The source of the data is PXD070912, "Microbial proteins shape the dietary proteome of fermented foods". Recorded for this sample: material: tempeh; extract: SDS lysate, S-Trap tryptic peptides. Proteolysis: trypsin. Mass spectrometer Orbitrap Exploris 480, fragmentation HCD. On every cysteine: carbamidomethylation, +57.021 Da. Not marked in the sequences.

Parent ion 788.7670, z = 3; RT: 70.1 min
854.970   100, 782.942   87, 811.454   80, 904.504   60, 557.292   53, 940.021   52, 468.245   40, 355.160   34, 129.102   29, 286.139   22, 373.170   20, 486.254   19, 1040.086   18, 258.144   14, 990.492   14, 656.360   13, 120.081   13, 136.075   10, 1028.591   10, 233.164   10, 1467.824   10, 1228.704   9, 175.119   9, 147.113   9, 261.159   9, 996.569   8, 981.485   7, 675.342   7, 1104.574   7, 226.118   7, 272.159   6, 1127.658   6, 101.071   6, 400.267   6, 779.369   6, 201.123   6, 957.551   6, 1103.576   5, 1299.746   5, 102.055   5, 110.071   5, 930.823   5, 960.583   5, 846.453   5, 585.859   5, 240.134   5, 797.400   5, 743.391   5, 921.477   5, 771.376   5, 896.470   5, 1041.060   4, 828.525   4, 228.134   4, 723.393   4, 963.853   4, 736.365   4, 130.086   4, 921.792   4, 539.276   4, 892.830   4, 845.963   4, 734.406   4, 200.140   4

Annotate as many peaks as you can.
{"175.119": "y1+", "400.267": "y3+", "957.551": "y9+", "1028.591": "y10+", "1127.658": "y11+", "1228.704": "y12+", "1299.746": "y13+", "1467.824": "y15+", "782.942": "y16++", "811.454": "y17++", "854.970": "y18++", "904.504": "y19++", "940.021": "y20++", "996.569": "y21++", "1040.086": "y22++", "286.139": "b3+", "373.170": "b4+", "486.254": "b5+", "557.292": "b6+", "656.360": "b7+", "743.391": "b8+", "845.963": "y18-H2O++", "846.453": "y18-NH3++", "355.160": "b4-H2O+", "468.245": "b5-H2O+", "539.276": "b6-H2O+", "102.055": "a1+", "258.144": "a3+", "201.123": "internal-SL", "240.134": "internal-PAA", "272.159": "internal-SLA"}

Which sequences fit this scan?
(+42.01)-SGVSLAVSGPPAATVAEAAGTKPKR (prob. 99%)

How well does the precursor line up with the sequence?
Calculated m/z: 788.7676; error: -0.7 ppm.